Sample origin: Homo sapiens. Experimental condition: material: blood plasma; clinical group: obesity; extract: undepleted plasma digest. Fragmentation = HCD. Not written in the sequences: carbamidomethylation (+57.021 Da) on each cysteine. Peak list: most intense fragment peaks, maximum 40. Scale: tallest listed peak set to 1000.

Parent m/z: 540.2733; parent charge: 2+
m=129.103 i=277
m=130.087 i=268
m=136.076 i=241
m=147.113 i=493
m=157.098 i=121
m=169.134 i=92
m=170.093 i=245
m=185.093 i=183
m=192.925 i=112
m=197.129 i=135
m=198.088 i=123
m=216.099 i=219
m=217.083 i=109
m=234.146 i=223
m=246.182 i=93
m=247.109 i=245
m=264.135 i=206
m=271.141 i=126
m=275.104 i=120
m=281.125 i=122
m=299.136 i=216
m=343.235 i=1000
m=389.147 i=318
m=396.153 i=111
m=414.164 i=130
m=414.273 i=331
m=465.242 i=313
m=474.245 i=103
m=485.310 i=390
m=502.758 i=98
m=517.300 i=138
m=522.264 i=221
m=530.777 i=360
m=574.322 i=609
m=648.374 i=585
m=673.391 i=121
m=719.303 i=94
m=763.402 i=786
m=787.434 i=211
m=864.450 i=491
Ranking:
- GGTTDYAAPVK (confidence 0.99)
PTMs: none; Calculated monoisotopic mass: 1078.5295 Da; Precursor error: +2.4 ppm; Matched intensity: 60%; Cleavages seen: 8 of 10; Protein: Immunoglobulin heavy variable 3-15 (IGHV3-15, A0A0B4J1V0); Location: 76-86; Organism: Homo sapiens
Ion assignments:
m/z 147.113: y1
m/z 246.182: y2
m/z 343.235: y3
m/z 414.273: y4
m/z 485.310: y5
m/z 648.374: y6
m/z 763.402: y7
m/z 864.450: y8
m/z 216.099: b3
m/z 129.103: y1-H2O
m/z 130.087: y1-NH3
m/z 474.245: y9-H2O^2+
m/z 502.758: y10-H2O^2+
m/z 198.088: b3-H2O
m/z 299.136: b4-H2O
m/z 414.164: b5-H2O
m/z 719.303: b8-H2O
m/z 169.134: int PV-CO
m/z 197.129: int PV
m/z 217.083: int TD
m/z 136.076: Y immonium